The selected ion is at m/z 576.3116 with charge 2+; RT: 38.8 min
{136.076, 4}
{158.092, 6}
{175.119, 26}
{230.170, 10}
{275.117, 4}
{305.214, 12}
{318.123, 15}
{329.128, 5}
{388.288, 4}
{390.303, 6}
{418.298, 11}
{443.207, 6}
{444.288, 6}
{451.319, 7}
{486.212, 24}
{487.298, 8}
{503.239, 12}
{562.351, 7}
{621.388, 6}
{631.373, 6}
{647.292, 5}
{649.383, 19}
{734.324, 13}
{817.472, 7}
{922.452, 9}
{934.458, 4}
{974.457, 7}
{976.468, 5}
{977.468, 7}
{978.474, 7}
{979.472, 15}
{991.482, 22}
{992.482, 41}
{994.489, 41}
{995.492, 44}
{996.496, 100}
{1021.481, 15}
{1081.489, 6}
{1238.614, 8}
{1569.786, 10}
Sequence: (tmtpro)-LSGSPAC(cam)R
Match confidence: 99%
Elemental formula: C41[13C]7H83N13[15N]2O15S; Monoisotopic mass: 1150.6089 Da; Precursor error: -0.2 ppm; Protein's organism: Mus musculus; Precursor neutral mass: 1150.609 Da; Residues the ladder does not order: P5-A6
Peak assignments: 158.092 = y1-17, 175.119 = y1, 305.214 = cleaved tag, 318.123 = y2-17, 329.128 = int. PAC(cam), 390.303 = a1, 418.298 = b1, 486.212 = y4-17, 503.239 = y4, 562.351 = b3, 621.388 = a4, 631.373 = b4-18, 647.292 = y6, 649.383 = b4, 734.324 = y7, 817.472 = b6

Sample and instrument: Organism of origin: Mus musculus. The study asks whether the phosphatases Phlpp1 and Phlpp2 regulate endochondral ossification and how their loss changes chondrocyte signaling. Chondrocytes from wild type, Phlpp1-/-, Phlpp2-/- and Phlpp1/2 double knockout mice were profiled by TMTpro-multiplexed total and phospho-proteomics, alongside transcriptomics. Sample conditions: material: chondrocytes; extract: total protein (unenriched); fraction: 04. enzyme=trypsin. Measurements were performed with Orbitrap Fusion Lumos as the instrument.